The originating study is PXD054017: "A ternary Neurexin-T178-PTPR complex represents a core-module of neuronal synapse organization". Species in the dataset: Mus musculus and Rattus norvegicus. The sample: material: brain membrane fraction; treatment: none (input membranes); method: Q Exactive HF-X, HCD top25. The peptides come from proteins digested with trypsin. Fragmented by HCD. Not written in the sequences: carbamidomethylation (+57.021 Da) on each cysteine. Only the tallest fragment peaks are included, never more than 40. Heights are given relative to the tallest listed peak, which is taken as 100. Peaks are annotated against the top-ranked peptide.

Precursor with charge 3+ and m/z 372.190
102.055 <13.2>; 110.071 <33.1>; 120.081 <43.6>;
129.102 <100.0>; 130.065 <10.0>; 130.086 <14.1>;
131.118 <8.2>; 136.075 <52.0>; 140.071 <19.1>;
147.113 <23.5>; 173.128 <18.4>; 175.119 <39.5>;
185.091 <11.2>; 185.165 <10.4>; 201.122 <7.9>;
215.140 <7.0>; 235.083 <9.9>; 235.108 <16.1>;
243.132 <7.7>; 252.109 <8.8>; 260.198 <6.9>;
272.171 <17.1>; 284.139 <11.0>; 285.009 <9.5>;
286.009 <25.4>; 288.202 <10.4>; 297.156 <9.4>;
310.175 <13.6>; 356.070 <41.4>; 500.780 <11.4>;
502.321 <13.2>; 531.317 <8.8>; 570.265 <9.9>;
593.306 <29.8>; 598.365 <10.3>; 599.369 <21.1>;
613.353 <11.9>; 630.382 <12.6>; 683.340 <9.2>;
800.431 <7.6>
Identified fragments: {"y1 +K": 147.113, "y2 +Y": 310.175, "y4 +PW": 593.306, "y4++": 297.156, "y1-H2O": 129.102, "y1-NH3": 130.086, "a1": 102.055, "imm. Y": 136.075}
Candidate sequences:
1. ETYKPWYK (90%)
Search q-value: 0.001; Neutral mass: 1113.548 Da